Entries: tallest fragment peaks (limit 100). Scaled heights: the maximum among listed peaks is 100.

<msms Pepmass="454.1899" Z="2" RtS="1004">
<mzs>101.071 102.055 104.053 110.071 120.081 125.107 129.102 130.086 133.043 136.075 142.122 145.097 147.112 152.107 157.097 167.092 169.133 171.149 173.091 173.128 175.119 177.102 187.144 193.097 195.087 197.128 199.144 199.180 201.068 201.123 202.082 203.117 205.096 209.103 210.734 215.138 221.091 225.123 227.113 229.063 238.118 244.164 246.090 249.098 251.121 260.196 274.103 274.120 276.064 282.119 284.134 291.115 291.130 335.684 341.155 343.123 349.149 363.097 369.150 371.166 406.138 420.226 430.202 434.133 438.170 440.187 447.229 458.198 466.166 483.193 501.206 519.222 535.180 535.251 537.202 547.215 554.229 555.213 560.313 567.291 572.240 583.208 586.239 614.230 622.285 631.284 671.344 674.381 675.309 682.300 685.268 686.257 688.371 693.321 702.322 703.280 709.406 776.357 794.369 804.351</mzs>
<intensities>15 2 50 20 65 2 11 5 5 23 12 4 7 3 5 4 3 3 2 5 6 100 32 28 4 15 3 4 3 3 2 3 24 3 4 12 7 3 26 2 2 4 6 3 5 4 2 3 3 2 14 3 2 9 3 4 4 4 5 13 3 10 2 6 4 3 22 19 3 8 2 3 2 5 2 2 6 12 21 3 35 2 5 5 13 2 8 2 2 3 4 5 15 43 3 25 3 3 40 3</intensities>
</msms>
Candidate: GFMNSSGHA
Assignment confidence: 99%
PTMs: none | Molecular formula: C37H54N12O13S | Monoisotopic mass: 906.3654 Da | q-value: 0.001 | Neutral mass: 906.365 Da
What each peak is:
- a2, 177.10
- immonium F, 120.08
- immonium M, 104.05
- y6, 572.24
- y2, 227.11
- y7, 703.28
- b2, 205.10
- immonium H, 110.07
- y5, 458.20
- y3, 284.13
- y4, 371.17
- y6-NH3, 555.21
- MN internal, 246.09
- y6-H2O, 554.23
- SSGH internal, 369.15
- y7-NH3, 686.26
- GH internal, 195.09
- y7-H2O, 685.27
- GH-CO internal, 167.09
- y2-H2O, 209.10
- y5-H2O, 440.19
- NS internal, 202.08
- SGH internal, 282.12

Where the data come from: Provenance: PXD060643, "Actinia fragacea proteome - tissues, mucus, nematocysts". The material is from Actinia fragacea. The sample: extract: SDT buffer protein extract, trypsin digest. enzyme=trypsin. MS/MS on Q Exactive HF, fragmentation by HCD.